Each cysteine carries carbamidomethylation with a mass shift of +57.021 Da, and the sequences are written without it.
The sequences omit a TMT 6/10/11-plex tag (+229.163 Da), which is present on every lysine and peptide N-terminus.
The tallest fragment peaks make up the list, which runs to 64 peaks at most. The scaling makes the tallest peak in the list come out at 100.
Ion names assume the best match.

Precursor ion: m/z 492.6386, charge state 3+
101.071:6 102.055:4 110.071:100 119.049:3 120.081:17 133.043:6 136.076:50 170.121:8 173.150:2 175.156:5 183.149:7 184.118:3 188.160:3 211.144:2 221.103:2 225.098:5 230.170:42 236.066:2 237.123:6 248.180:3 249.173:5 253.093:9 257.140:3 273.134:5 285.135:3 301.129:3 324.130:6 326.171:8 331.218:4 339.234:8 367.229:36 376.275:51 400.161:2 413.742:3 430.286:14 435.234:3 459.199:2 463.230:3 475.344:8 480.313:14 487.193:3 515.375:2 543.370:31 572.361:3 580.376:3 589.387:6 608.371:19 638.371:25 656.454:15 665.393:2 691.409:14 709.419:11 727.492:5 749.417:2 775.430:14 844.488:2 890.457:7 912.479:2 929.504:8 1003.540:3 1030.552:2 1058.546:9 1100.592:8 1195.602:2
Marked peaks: imm. C(cam) 133.043, tag ion 230.170, b1 331.218, y1 376.275, b2 430.286, internal IACN 459.199, y2 475.344, a3 515.375, b3 543.370, y3-NH3 572.361, y3 589.387, b4 656.454, b5 727.492, y4 749.417
Top hit: TVLIACNVK - confident
Elemental formula: C60[13C]8H120N14[15N]2O17S | Calculated monoisotopic mass: 1474.8947 Da | Matched intensity: 29% | Bonds covered: 8 of 8 | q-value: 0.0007 | Species: Homo sapiens

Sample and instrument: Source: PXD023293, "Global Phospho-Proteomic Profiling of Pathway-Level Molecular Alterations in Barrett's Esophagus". In terms of species, the sample is from Homo sapiens. The sample: material: esophageal biopsy; multiplexed: Barrett's esophagus, paired adjacent normal and non-Barrett's control biopsies. Enzyme: trypsin. The spectra were recorded on Q Exactive HF-X. Charge deconvolution was applied to those fragments whose charge was readable.